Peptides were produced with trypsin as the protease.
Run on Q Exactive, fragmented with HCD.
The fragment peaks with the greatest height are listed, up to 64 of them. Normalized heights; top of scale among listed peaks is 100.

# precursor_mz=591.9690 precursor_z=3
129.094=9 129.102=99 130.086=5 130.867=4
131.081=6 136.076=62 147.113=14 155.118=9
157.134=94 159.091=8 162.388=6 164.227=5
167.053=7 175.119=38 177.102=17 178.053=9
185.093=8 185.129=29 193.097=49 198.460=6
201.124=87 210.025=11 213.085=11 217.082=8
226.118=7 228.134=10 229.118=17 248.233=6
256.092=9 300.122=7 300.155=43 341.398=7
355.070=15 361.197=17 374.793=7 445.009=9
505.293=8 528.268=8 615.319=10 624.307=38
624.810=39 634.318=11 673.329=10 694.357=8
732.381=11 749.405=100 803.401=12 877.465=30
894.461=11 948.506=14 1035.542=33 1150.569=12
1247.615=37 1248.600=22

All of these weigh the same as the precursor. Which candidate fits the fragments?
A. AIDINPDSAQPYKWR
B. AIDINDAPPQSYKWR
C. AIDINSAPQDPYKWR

A; AIDINPDSAQPYKWR.

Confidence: 0.99
What each peak is:
Y immonium	136.076
a2	157.134
W immonium	159.091
y1	175.119
internal PD-CO	185.093
b2	185.129
internal ID-CO	201.124
internal PD	213.085
internal QP	226.118
internal IN	228.134
internal ID	229.118
b3	300.155
y2	361.197
y10 2+	624.307
y10 2+ isotope	624.810
y5-NH3	732.381
y5	749.405
y6	877.465
y7	948.506
y8	1035.542
y9	1150.569
y10	1247.615